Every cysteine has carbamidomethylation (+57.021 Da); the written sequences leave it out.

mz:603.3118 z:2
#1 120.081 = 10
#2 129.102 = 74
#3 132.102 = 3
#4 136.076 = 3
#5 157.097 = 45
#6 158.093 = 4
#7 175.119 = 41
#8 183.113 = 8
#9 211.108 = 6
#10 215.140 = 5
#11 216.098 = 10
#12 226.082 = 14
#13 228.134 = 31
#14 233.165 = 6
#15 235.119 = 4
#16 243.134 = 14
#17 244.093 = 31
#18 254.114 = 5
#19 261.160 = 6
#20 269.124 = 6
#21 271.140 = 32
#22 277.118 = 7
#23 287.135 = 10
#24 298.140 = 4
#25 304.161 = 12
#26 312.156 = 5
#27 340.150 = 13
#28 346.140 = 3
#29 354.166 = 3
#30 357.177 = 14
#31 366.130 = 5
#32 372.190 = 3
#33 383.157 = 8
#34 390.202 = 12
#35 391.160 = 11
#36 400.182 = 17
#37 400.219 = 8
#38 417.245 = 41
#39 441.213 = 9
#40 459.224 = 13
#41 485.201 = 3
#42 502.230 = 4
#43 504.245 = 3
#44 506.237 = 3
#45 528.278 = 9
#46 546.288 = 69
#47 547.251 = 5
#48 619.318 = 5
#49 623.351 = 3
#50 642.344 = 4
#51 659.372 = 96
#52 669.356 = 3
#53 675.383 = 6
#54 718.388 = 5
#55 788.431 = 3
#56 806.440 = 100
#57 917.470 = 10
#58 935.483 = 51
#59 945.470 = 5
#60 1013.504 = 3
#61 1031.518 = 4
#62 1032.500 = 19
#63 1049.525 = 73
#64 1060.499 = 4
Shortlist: {"[Carbamyl]-LNEFLELER": "99%"}
Mods: carbamylation on the N-terminus
Cleavages seen: 8 of 8
Source protein: Cytospin-B (SPECC1, Q5M775)
Taxon: Homo sapiens
Residues the ladder does not order: none
Annotation: {"175.12": "y1", "304.16": "y2", "417.25": "y3", "546.29": "y4", "659.37": "y5", "806.44": "y6", "935.48": "y7", "1049.53": "y8", "157.10": "b1", "271.14": "b2", "400.18": "b3", "547.25": "b4", "158.09": "y1-17", "287.14": "y2-17", "400.22": "y3-17", "528.28": "y4-18", "642.34": "y5-17", "788.43": "y6-18", "917.47": "y7-18", "1032.50": "y8-17", "254.11": "b2-17", "383.16": "b3-17", "129.10": "a1", "372.19": "a3", "215.14": "internal-LE-28", "216.10": "internal-NE-28", "226.08": "internal-NE-18", "233.17": "internal-FL-28", "243.13": "internal-LE", "244.09": "internal-NE", "261.16": "internal-FL", "277.12": "internal-EF", "390.20": "internal-EFL", "391.16": "internal-NEF", "504.25": "internal-NEFL", "120.08": "imm. F"}

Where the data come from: The specimen is from Homo sapiens. Digested with trypsin. Fragmented using HCD.